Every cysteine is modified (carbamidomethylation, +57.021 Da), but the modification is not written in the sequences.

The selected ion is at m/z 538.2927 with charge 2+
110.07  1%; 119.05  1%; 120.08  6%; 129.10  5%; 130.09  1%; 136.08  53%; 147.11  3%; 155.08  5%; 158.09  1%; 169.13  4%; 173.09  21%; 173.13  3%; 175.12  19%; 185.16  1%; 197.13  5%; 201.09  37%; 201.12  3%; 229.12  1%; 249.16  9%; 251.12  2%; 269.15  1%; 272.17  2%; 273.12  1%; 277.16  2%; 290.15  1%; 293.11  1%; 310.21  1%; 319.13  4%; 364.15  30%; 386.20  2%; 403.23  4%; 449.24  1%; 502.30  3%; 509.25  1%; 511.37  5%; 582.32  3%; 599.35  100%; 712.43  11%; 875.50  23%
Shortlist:
1. AEYLPVIDR (0.99)
PTMs: none
Error: -0.1 ppm
Explained intensity: 89%
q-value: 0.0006
Protein's organism: Brachypodium distachyon
Peptide ends: one end was not made by the enzyme
Order not shown by the fragments: A1-E2
Annotated peaks: 175.12 [y1 +R]; 290.15 [y2 +D]; 403.23 [y3 +I]; 502.30 [y4 +V]; 599.35 [y5 +P]; 712.43 [y6 +L]; 875.50 [y7 +Y]; 201.09 [b2 +AE]; 364.15 [b3 +Y]; 158.09 [y1-NH3]; 273.12 [y2-NH3]; 386.20 [y3-NH3]; 582.32 [y5-NH3]; 173.09 [a2]; 169.13 [int(PV-CO)]; 197.13 [int(PV)]; 201.12 [int(ID-CO)]; 229.12 [int(ID)]; 249.16 [int(YL-CO)]; 277.16 [int(YL)]; 293.11 [int(EY)]; 310.21 [int(LPV)]; 136.08 [immonium Y]

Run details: The sample material stems from Brachypodium distachyon. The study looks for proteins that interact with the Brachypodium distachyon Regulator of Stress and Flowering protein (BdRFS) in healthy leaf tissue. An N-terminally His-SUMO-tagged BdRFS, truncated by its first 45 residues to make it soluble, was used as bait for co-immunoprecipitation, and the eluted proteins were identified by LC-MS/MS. The digestion used trypsin. The experiment used Q Exactive HF as its mass spectrometer. Peaks come from MaxQuant's processed lists, in which most multiply charged fragments are given as 1+.